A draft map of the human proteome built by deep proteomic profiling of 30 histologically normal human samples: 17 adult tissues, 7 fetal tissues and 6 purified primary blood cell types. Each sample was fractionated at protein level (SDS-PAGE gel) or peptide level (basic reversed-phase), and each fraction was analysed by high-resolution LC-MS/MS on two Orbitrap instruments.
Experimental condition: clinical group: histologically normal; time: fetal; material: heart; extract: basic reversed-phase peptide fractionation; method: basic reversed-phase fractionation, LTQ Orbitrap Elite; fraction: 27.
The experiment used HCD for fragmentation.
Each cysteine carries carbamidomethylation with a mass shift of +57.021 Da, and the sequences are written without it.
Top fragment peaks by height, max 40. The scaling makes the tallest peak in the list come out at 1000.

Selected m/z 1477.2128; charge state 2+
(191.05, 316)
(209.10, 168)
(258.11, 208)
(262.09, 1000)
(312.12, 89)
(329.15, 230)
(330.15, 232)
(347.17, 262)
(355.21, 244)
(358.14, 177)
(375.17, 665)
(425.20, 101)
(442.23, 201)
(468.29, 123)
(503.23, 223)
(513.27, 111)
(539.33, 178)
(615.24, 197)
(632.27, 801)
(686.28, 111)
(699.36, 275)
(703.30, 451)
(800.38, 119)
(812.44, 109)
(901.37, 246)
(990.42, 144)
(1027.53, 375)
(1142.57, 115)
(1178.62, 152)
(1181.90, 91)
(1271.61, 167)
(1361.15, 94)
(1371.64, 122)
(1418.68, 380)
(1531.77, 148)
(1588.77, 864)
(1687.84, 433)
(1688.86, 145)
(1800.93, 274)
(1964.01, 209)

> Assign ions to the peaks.
y3 355.21
y4 468.29
y5 539.33
y6 699.36
y7 812.44
y9 1027.53
y10 1142.57
y11 1271.61
y12 1418.68
y13 1531.77
y14 1588.77
y15 1687.84
y16 1800.93
b1 191.05
b2 262.09
b3 375.17
b4 503.23
b5 632.27
b6 703.30
b9 990.42
b5-17 615.24
b6-17 686.28
b8-18 901.37
a3 347.17
int(HA) 209.10
int(QE) 258.11
int(QEA) 329.15
int(ALQE) 442.23

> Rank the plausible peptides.
(carb)-M(ox)ALQEASEAYLVGLFEDTNLCAIHAK
Posterior probability: 99%

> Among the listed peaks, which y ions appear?
y3, y4, y5, y6, y7, y9, y10, y11, y12, y13, y14, y15 and y16.

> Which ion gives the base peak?
Assignment for m/z 262.09: b2, i.e. the first 2 residues (MA), charge 1+.

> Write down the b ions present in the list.
b1, b2, b3, b4, b5, b6 and b9.